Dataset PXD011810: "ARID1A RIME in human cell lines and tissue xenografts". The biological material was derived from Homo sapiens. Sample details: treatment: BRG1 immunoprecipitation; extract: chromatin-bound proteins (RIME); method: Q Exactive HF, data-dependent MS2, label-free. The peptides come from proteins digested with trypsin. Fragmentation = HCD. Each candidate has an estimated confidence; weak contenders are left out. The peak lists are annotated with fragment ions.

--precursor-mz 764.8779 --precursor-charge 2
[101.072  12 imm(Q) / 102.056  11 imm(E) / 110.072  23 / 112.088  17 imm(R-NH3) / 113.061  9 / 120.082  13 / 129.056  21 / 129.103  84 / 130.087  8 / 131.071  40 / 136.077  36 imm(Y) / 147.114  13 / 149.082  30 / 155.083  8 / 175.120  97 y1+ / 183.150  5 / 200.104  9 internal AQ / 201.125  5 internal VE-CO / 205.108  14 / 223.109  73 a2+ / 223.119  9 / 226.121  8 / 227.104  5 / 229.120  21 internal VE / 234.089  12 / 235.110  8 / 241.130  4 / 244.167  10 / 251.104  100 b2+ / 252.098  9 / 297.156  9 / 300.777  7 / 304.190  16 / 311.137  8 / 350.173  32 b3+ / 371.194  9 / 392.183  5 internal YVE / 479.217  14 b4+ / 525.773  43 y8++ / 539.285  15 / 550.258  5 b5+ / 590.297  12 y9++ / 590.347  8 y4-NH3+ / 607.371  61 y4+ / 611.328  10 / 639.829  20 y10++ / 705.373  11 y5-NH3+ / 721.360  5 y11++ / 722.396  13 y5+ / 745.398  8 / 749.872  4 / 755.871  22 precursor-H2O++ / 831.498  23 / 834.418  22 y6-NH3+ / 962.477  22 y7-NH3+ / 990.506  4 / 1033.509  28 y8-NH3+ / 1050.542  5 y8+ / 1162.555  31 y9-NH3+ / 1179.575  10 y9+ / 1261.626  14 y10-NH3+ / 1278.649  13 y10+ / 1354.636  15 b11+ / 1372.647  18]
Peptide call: SYVEAQEDYLRR (confident)
PTMs: none | Calculated mass: 1527.7318 Da | Mass error: +6.2 ppm | Share of listed intensity explained: 63% | Cleavages seen: 8 of 11 | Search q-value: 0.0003 | Observed mass: 1527.741 Da